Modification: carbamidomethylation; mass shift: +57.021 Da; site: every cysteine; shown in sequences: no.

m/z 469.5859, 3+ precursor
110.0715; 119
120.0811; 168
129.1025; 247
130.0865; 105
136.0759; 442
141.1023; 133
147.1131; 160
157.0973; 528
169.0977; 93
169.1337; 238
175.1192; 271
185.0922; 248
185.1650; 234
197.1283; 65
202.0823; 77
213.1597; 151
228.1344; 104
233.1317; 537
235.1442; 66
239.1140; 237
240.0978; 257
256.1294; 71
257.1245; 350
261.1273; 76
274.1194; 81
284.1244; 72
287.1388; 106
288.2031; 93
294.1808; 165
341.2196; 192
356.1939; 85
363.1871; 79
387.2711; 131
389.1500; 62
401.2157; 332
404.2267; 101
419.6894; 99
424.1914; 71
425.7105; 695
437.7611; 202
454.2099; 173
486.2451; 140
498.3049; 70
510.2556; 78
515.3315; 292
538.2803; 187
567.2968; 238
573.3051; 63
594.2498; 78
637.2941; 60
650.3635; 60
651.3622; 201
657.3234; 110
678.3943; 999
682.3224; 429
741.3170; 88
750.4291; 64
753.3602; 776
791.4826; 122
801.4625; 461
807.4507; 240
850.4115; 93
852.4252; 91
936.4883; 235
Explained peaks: immonium H (110.0715); a2 (129.1025); b2 (157.0973); y1 (175.1192); y4-NH3²⁺ (261.1273); y2-NH3 (287.1388); y3 (401.2157); y7²⁺ (404.2267); y4 (538.2803); y10-H2O²⁺ (573.3051); y5 (651.3622); b7 (657.3234); y6 (750.4291); y7 (807.4507); y8 (936.4883)
Peptide: VGSNIEGVLHPER, 99%
Modified residues: none | Calculated mass: 1405.7314 Da | Precursor error: +3.2 ppm | Bond coverage: 8 of 12 | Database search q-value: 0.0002 | Neutral mass: 1405.736 Da

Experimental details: Biological source: Moorella thermoacetica ATCC 39073. Proteins extracted with 1% SDS and 8 M urea, sonicated, trypsin digested, C18 spin column cleanup; EASY-nano-LC 1200 coupled to Orbitrap Fusion Lumos, DDA, label-free. Experimental condition: strain: ATCC 39073. Enzyme: trypsin. Fragmentation was carried out by HCD, with Orbitrap Fusion Lumos as the instrument.